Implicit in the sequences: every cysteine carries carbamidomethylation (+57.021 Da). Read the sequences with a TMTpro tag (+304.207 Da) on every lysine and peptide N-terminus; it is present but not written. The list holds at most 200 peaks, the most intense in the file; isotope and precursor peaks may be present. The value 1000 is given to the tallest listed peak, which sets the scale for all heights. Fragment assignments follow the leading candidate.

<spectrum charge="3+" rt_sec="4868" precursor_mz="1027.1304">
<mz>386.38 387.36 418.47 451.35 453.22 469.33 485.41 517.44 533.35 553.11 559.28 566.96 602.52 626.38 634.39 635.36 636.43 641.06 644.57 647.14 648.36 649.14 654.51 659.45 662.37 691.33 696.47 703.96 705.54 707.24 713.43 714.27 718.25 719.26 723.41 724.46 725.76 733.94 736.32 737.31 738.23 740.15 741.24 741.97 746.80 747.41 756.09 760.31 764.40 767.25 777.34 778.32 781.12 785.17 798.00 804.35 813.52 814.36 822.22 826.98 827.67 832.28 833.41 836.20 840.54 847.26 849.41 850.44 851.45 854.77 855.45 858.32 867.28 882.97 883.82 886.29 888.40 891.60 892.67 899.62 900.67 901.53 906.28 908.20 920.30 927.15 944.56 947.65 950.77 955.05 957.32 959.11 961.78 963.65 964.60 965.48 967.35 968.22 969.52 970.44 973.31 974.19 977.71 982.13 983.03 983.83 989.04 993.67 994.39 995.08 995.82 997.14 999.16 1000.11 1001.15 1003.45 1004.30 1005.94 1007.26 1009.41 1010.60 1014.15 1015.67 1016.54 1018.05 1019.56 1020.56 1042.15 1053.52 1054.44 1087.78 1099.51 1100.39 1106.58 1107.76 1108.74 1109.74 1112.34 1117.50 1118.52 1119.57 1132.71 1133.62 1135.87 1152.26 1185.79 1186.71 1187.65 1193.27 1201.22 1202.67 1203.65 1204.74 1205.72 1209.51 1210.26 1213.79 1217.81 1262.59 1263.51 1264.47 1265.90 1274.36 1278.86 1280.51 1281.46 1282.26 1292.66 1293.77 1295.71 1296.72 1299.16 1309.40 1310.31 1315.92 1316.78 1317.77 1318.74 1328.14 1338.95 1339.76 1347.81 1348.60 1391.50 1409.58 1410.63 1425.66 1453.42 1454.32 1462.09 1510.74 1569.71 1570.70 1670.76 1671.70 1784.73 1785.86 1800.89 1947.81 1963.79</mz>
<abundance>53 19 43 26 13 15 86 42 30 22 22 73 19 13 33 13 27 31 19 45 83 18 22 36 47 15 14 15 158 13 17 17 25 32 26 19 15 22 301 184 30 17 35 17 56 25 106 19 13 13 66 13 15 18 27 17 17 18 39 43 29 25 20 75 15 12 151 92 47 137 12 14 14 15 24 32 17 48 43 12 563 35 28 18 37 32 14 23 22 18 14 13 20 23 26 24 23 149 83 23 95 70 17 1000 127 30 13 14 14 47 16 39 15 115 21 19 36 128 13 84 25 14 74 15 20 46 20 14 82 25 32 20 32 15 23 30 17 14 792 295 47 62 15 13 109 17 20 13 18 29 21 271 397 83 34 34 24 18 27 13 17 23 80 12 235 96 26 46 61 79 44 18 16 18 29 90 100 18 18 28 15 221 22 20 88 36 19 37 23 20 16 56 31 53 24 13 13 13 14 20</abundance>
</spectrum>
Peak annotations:
- 533.35: y4
- 662.37: y5
- 777.34: y6
- 906.28: y7
- 1117.50: y9
- 559.28: y9(2+)
- 1280.51: y10
- 1409.58: y11
- 1569.71: y12
- 517.44: b2
- 654.51: b3
- 969.52: b6
- 485.41: b6(2+)
- 1132.71: b7
- 1295.71: b8
- 648.36: b8(2+)
- 756.09: b10(2+)
- 900.67: b12(2+)
- 982.13: b13(2+)
- 1152.26: b16(2+)
- 1347.81: b19(2+)
- 1099.51: y9-18
- 1204.74: y19-18(2+)
- 636.43: b3-18
- 705.54: y11(2+) or b9(2+)
- 973.31: b13-18(2+) or b13-17(2+)
- 778.32: y6 M+1
- 970.44: b6 M+1
- 1118.52: y9 M+1
- 1133.62: b7 M+1
- 1281.46: y10 M+1
- 1296.72: b8 M+1
- 1410.63: y11 M+1
- 1570.70: y12 M+1
Best hit: IVHSLDYYNTCEYPNEDEM[Oxidation]PNR - near certain, 99%
Modified residues: oxidation on M19 | Calculated mass: 3078.3660 Da | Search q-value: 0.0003 | Neutral mass: 3078.369 Da | Order taken from the database: I1-V2, S4-D6, N9-T10, P14-N15, P20-R22

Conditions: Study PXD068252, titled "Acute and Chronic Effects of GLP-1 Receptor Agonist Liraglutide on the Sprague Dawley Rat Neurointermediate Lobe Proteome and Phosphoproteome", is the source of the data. The sample comes from Rattus norvegicus. Trypsin digestion, TMTpro 16-plex labelling, high pH reversed-phase fractionation (20 fractions), optional TiO2/FeNTA phosphopeptide enrichment, nano-LC-MS/MS on Orbitrap Fusion Lumos. Conditions of this sample: material: neurointermediate lobe of pituitary; strain: Sprague Dawley; fraction: 12. The protease used was trypsin. Spectra were recorded on Orbitrap Fusion Lumos using CID fragmentation. Fragment m/z values are accurate only to about 0.5.